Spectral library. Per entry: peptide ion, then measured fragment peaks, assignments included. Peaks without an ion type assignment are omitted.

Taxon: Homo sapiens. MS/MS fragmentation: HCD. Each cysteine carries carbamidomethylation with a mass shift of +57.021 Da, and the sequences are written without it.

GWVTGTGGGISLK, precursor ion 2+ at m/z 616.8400
989.567; 21% [y11]
971.555; 5% [y11-H2O]
890.499; 56% [y10]
872.489; 8% [y10-H2O]
789.452; 36% [y9]
771.440; 5% [y9-H2O]
732.431; 10% [y8]
631.383; 14% [y7]
574.363; 4% [y6]
517.339; 3% [y5]
486.282; 3% [y11-H2O++]
444.226; 5% [b4]
436.749; 3% [y10-H2O++]
347.231; 14% [y3]
343.179; 7% [b3]
244.110; 100% [b2]
216.115; 39% [a2]
201.124; 12% [int VT]
173.130; 6% [int VT-CO]
159.093; 9% [Imm-W]
147.114; 7% [y1]
130.087; 4% [y1-NH3]
129.103; 6% [y1-H2O]
Probability correct: 99%

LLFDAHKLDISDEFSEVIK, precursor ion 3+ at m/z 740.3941
1522.825; 9% [y13]
1394.725; 21% [y12]
1281.645; 11% [y11]
1053.528; 38% [y9]
966.481; 11% [y8]
851.456; 11% [y7]
722.405; 14% [y6]
575.340; 9% [y5]
471.202; 7% [int FDAH]
337.201; 7% [int AHK]
260.199; 6% [y2]
227.176; 35% [b2]
199.181; 100% [a2]
147.113; 7% [y1]
129.103; 9% [y1-H2O]
120.082; 13% [Imm-F]
110.072; 5% [Imm-H]
Probability correct: 99%

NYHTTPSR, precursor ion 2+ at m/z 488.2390
698.360; 53% [y6]
680.350; 11% [y6-H2O]
561.301; 100% [y5]
479.724; 12% [prec-NH3++]
460.255; 35% [y4]
422.209; 8% [y7-H2O++]
415.174; 13% [b3]
397.163; 20% [b3-H2O]
359.205; 18% [y3]
349.684; 54% [y6++]
342.177; 10% [y3-NH3]
340.679; 64% [y6-H2O++]
301.130; 9% [int YH]
250.120; 36% [a2]
239.115; 11% [int HT]
175.120; 25% [y1]
136.076; 25% [Imm-Y]
110.072; 49% [Imm-H]
Probability correct: 99%